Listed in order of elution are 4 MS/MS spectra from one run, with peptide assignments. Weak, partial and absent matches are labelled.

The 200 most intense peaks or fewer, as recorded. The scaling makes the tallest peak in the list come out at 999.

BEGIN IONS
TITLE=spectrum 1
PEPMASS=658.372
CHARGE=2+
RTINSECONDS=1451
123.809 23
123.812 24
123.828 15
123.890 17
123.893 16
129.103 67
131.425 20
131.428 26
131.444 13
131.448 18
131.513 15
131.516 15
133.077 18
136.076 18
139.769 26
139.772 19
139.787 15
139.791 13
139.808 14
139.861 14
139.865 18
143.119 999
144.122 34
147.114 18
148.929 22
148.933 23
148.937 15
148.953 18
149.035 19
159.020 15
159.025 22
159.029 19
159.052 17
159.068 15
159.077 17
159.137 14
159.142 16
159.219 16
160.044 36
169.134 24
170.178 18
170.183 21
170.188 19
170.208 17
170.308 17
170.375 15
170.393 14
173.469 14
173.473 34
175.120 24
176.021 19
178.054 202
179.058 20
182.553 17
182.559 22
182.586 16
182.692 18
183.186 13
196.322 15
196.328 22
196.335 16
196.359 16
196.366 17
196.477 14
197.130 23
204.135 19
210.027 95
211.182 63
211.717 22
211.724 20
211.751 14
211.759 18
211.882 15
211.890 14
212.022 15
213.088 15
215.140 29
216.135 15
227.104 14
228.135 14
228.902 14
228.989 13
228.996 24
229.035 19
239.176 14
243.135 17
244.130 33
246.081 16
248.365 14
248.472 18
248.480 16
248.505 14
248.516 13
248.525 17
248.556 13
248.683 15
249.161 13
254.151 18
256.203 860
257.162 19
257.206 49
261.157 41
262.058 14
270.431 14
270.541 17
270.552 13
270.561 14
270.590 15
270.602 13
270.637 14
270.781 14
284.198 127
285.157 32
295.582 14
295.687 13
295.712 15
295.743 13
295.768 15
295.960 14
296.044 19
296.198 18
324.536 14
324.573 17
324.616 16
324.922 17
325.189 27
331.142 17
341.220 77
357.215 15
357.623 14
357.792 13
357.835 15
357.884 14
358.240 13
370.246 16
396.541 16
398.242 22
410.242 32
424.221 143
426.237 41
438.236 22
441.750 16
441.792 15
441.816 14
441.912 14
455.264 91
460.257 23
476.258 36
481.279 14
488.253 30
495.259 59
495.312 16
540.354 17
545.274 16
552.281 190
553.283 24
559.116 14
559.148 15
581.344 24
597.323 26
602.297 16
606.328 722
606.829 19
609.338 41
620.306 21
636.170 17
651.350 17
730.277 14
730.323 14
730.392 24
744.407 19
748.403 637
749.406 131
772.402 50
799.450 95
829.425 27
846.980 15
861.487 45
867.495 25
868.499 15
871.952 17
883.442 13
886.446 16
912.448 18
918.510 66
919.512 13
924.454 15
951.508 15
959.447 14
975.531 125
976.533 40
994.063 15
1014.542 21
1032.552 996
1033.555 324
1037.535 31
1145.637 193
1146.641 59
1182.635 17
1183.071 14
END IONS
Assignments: 129.103 (y1-H2O); 136.076 (immonium Y); 143.119 (a1); 144.122 (a1 13C); 147.114 (y1); 169.134 (internal-PV-CO); 197.130 (internal-PV); 204.135 (y2); 228.135 (internal-IGG); 244.130 (y3-NH3); 254.151 (internal-PVG); 256.203 (a2); 257.206 (a2 13C); 261.157 (y3); 284.198 (b2); 285.157 (internal-IGGG); 325.189 (internal-GGLP); 341.220 (b3); 370.246 (a4); 398.242 (b4); 424.221 (y4); 455.264 (b5); 488.253 (internal-PVGAY); 495.259 (y5); 545.274 (internal-PVGAYG); 552.281 (y6); 553.283 (y6 13C); 651.350 (y7); 748.403 (y8); 749.406 (y8 13C); 861.487 (y9); 918.510 (y10); 919.512 (y10 13C); 975.531 (y11); 976.533 (y11 13C); 1032.552 (y12); 1033.555 (y12 13C); 1145.637 (y13); 1146.641 (y13 13C)
Top hit: [+57.0215]-IIGGGLPVGAYGGK
Probability: 85%
Close rivals: anything else 15%
Intensity explained: 59%; Backbone bonds with an ion: 13 of 13; Taxon: Kuenenia stuttgartiensis

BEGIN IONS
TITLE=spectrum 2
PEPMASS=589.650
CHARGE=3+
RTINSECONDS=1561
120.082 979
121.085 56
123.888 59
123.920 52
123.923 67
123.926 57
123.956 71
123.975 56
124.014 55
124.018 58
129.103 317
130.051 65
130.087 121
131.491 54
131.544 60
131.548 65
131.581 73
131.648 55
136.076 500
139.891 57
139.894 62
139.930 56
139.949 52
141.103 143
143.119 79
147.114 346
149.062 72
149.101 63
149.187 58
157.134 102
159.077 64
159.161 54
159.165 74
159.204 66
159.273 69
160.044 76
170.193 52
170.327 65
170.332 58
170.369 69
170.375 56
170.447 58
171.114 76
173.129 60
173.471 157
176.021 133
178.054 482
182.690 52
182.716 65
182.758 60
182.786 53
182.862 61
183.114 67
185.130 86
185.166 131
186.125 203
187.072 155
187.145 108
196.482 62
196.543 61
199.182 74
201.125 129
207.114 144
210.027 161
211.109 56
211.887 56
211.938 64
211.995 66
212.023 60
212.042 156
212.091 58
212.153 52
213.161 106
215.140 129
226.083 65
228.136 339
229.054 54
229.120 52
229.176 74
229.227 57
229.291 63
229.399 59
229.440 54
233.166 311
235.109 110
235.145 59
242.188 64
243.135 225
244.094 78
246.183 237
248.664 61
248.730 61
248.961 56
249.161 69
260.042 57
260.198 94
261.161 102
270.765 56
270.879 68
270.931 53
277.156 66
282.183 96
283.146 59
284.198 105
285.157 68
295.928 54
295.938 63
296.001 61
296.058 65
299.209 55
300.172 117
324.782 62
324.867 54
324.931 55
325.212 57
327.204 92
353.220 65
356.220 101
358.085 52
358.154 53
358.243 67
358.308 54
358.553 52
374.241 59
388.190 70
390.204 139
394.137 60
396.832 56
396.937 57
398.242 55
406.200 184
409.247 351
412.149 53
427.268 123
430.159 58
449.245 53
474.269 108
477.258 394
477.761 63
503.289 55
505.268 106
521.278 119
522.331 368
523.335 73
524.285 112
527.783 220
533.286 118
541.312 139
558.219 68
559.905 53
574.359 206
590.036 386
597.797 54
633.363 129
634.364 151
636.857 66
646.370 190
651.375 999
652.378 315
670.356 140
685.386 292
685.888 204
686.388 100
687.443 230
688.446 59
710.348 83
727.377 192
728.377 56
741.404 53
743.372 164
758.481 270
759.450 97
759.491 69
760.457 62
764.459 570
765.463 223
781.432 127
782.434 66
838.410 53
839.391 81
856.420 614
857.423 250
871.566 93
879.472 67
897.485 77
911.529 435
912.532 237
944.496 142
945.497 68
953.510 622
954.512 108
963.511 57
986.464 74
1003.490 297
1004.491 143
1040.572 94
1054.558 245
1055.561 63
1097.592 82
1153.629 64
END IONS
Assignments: 120.082 (immonium F); 121.085 (immonium F 13C); 129.103 (y1-H2O); 130.087 (y1-NH3); 136.076 (immonium Y); 141.103 (b2-H2O++); 147.114 (y1); 159.077 (internal-EG-CO); 186.125 (b1); 187.072 (internal-EG); 215.140 (internal-IE-CO); 226.083 (internal-NE-H2O); 233.166 (internal-FI-CO); 243.135 (internal-IE); 244.094 (internal-NE); 246.183 (y2); 249.161 (internal-IY-CO); 261.161 (internal-FI); 277.156 (internal-IY); 282.183 (b2-NH3); 299.209 (b2); 356.220 (internal-IEI); 388.190 (internal-EIY-H2O); 390.204 (internal-EFI); 406.200 (internal-EIY); 409.247 (y3); 427.268 (b3); 430.159 (internal-NEGE); 503.289 (internal-FIEI); 505.268 (internal-EIYV); 522.331 (y4); 523.335 (y4 13C); 524.285 (b4-NH3); 541.312 (b4); 633.363 (y5-H2O); 651.375 (y5); 652.378 (y5 13C); 670.356 (b5); 710.348 (b6-NH3); 727.377 (b6); 728.377 (b6 13C); 764.459 (y6); 765.463 (y6 13C); 838.410 (b7-H2O); 839.391 (b7-NH3); 856.420 (b7); 857.423 (b7 13C); 911.529 (y7); 912.532 (y7 13C); 986.464 (b8-NH3); 1003.490 (b8); 1004.491 (b8 13C); 1040.572 (y8); 1097.592 (y9)
Top hit: [+57.0215]-KLQNEGEFIEIYVK
Probability: 85%
Close rivals: anything else 15%
Intensity explained: 45%; Backbone bonds with an ion: 13 of 13; Taxon: Kuenenia stuttgartiensis

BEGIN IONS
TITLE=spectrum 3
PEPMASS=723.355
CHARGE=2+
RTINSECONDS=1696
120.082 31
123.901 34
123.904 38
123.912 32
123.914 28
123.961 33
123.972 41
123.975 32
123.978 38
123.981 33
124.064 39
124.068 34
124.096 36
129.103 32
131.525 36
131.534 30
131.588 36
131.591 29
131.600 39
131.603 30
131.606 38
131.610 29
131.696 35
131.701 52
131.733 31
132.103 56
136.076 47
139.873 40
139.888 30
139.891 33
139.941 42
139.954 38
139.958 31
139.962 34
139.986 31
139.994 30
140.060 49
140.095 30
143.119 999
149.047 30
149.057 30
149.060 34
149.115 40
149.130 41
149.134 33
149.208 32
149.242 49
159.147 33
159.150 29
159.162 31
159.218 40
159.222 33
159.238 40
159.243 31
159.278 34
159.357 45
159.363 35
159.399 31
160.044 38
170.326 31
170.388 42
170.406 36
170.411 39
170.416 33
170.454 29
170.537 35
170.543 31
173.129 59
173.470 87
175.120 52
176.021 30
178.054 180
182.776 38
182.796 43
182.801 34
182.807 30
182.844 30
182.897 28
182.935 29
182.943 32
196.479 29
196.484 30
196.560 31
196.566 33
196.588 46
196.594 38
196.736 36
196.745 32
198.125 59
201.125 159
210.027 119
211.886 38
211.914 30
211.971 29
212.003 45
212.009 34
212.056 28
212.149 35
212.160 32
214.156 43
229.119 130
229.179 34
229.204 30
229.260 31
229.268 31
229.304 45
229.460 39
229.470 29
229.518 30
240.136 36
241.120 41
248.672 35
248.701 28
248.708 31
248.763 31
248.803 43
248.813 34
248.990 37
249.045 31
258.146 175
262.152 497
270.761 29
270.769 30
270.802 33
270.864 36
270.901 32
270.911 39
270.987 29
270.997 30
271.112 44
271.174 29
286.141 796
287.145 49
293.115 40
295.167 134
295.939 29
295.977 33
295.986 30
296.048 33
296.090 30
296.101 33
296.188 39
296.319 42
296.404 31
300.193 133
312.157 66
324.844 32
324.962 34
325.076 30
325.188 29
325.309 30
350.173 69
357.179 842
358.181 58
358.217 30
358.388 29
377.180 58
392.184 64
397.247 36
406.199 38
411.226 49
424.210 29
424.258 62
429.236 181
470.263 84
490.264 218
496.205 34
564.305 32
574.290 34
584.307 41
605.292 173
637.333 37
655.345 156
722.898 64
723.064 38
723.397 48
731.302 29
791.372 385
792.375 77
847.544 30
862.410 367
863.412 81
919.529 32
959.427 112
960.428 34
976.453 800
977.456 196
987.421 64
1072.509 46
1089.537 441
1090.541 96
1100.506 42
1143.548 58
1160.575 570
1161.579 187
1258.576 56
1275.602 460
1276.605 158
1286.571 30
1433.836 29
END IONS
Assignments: 143.119 (a1); 175.120 (y1); 201.125 (internal-DL-CO); 229.119 (internal-DL); 258.146 (a2); 262.152 (y2); 286.141 (b2); 287.145 (b2 13C); 357.179 (b3); 358.181 (b3 13C); 377.180 (y3); 470.263 (b4); 490.264 (y4); 584.307 (b5); 605.292 (y5); 637.333 (b6-H2O); 655.345 (b6); 791.372 (y6); 792.375 (y6 13C); 862.410 (y7); 863.412 (y7 13C); 959.427 (y8-NH3); 960.428 (y8-NH3 13C); 976.453 (y8); 977.456 (y8 13C); 1072.509 (y9-NH3); 1089.537 (y9); 1090.541 (y9 13C); 1143.548 (y10-NH3); 1160.575 (y10); 1161.579 (y10 13C); 1258.576 (y11-NH3); 1275.602 (y11); 1276.605 (y11 13C)
Top hit: [+57.0215]-IDALNAWDLDSR
Probability: 85%
Close rivals: anything else 15%
Intensity explained: 57%; Backbone bonds with an ion: 11 of 11; Taxon: Kuenenia stuttgartiensis

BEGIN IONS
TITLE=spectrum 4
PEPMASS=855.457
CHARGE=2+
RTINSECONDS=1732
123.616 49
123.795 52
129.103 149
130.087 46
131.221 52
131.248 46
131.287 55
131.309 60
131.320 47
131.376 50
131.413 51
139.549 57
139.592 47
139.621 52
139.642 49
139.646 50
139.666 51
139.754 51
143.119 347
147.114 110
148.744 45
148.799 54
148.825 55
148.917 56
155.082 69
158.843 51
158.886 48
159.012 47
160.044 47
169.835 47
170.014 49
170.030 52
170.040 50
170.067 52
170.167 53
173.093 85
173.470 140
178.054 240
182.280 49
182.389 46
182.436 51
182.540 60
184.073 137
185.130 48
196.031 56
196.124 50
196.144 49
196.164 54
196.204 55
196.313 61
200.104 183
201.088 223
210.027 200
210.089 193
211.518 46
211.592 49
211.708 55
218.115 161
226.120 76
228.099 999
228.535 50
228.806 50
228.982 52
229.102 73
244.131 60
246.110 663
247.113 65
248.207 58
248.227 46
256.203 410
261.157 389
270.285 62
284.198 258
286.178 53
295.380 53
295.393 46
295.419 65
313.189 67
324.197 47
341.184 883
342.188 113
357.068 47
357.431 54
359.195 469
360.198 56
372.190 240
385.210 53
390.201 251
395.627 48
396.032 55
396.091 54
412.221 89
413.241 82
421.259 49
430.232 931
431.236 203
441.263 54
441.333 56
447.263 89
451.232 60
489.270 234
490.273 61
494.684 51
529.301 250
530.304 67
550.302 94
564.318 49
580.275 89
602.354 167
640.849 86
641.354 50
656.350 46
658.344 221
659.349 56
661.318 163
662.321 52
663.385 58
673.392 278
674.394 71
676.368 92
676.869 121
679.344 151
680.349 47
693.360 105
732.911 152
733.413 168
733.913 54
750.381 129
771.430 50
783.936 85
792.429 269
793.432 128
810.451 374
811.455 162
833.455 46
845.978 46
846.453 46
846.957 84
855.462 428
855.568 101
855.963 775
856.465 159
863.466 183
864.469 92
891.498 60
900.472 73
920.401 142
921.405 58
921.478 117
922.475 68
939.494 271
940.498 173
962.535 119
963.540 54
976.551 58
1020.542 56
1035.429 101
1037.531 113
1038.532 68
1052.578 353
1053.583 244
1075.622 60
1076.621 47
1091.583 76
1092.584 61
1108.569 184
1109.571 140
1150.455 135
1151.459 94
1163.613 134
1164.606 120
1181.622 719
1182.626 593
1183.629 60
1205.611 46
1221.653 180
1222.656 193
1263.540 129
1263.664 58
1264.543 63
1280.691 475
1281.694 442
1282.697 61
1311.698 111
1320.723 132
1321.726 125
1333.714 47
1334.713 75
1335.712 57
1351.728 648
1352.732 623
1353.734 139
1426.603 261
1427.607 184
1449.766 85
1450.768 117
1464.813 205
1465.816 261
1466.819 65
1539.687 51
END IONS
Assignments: 129.103 (y1-H2O); 130.087 (y1-NH3); 147.114 (y1); 185.130 (internal-IA); 218.115 (a2); 228.099 (b2-H2O); 244.131 (y2-NH3); 246.110 (b2); 247.113 (b2 13C); 261.157 (y2); 284.198 (internal-IAV); 286.178 (internal-TIA); 341.184 (b3-H2O); 342.188 (b3-H2O 13C); 359.195 (b3); 360.198 (b3 13C); 372.190 (y3-H2O); 390.201 (y3); 412.221 (b4-H2O); 413.241 (internal-IAVE); 421.259 (internal-HALV); 430.232 (b4); 431.236 (b4 13C); 451.232 (internal-LEHA); 489.270 (y4); 490.273 (y4 13C); 529.301 (b5); 530.304 (b5 13C); 602.354 (y5); 640.849 (y11++); 641.354 (y11++ 13C); 658.344 (b6); 659.349 (b6 13C); 673.392 (y6); 674.394 (y6 13C); 676.368 (y12++); 676.869 (y12++ 13C); 732.911 (y13++); 733.413 (y13++ 13C); 733.913 (y13++ 13C2); 771.430 (b7); 810.451 (y7); 811.455 (y7 13C); 846.453 (precursor-H2O++); 846.957 (precursor-H2O++ 13C); 855.462 (precursor++); 855.963 (precursor++ 13C); 856.465 (precursor++ 13C2); 900.472 (b8); 921.478 (y8-H2O); 922.475 (y8-H2O 13C); 939.494 (y8); 940.498 (y8 13C); 1037.531 (b9); 1038.532 (b9 13C); 1052.578 (y9); 1053.583 (y9 13C); 1108.569 (b10); 1109.571 (b10 13C); 1163.613 (y10-H2O); 1164.606 (y10-H2O 13C); 1181.622 (y10); 1182.626 (y10 13C); 1183.629 (y10 13C2); 1221.653 (b11); 1222.656 (b11 13C); 1263.664 (y11-NH3); 1280.691 (y11); 1281.694 (y11 13C); 1282.697 (y11 13C2); 1320.723 (b12); 1321.726 (b12 13C); 1333.714 (y12-H2O); 1334.713 (y12-NH3); 1335.712 (y12-NH3 13C); 1351.728 (y12); 1352.732 (y12 13C); 1353.734 (y12 13C2); 1449.766 (b13); 1450.768 (b13 13C); 1464.813 (y13); 1465.816 (y13 13C); 1466.819 (y13 13C2)
Top hit: [+57.0215]-STIAVELEHALVENK
Probability: 70%
Close rivals: anything else 30%

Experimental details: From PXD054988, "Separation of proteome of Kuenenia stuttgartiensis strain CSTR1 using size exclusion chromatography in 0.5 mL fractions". Species of origin: Candidatus Kuenenia stuttgartensis. The sample: run type: fraction series; strain: CSTR1; material: cell extract; extract: size exclusion fraction F18 (0.5 mL); fraction: F18. The peptides result from digestion with trypsin. Acquired on Orbitrap Fusion with HCD.